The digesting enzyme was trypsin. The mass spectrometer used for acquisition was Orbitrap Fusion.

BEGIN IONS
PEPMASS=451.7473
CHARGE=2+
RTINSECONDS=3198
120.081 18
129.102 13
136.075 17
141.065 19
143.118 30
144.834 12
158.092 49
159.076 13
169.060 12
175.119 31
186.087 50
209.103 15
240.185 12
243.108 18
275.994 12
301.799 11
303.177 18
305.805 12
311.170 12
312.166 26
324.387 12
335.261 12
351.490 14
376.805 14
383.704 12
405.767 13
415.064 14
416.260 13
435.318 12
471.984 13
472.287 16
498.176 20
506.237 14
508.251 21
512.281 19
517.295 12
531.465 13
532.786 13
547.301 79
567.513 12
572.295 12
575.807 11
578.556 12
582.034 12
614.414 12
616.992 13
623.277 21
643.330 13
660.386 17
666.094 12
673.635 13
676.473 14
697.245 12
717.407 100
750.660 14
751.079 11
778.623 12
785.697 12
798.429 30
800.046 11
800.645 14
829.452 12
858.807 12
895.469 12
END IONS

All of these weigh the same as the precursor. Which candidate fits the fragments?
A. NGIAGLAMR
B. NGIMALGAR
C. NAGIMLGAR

C - NAGIMLGAR. How many b and y ions does each candidate match? 2 for A, 3 for B and 8 for C.

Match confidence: 99%
Marked peaks: 175.119 y1, 303.177 y3, 416.260 y4, 547.301 y5, 660.386 y6, 717.407 y7, 186.087 b2, 243.108 b3, 169.060 b2-NH3, 158.092 a2